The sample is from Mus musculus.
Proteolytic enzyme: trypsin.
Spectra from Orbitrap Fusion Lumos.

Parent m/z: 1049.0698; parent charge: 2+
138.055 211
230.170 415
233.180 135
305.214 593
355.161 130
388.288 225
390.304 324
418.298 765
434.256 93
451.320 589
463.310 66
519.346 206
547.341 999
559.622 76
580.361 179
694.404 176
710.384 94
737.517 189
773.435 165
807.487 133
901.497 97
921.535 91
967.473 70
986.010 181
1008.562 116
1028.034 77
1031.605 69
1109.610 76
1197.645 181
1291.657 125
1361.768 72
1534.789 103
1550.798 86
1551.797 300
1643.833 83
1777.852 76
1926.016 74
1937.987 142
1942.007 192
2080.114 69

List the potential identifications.
[+304.2071]-LEPEQSTSNLNEK[+304.2071] (confidence 99%)

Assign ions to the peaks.
mz,ion
305.214,tag ion
355.161,PEQ internal
390.304,a1
418.298,b1
451.320,y1
519.346,a2
547.341,b2
580.361,y2
694.404,y3
773.435,b4
807.487,y4
901.497,b5
921.535,y5
1008.562,y6
1109.610,y7
1550.798,y11

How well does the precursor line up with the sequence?
The theoretical m/z is 1049.0696, which gives an error of +0.2 ppm.